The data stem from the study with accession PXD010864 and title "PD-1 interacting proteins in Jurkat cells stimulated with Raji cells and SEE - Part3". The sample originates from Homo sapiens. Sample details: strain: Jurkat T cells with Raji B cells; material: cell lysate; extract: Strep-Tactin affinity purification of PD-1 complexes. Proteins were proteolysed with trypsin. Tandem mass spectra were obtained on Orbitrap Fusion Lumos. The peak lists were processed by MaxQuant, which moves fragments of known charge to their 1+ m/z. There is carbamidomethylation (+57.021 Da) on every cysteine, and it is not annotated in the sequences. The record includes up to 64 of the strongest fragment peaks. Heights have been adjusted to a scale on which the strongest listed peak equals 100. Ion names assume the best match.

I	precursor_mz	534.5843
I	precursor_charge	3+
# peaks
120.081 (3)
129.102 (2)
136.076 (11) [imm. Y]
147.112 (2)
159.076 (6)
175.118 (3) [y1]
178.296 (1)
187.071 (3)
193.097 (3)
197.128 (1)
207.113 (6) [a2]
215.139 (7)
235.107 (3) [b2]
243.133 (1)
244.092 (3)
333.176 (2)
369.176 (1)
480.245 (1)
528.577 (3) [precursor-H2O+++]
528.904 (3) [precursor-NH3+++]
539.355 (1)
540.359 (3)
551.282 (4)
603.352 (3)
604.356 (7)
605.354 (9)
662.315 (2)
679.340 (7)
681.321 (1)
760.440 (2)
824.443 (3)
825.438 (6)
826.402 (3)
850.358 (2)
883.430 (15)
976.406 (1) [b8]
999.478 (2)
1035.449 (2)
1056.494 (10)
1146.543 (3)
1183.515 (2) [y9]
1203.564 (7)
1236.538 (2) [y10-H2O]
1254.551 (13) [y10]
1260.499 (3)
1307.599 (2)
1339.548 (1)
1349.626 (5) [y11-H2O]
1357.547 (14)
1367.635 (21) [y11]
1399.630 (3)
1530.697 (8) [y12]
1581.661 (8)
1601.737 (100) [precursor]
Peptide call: AYIAYELNSVQHR plus a calcium ion in place of two protons (+37.947 Da), site not determined
Assignment confidence: good, 90%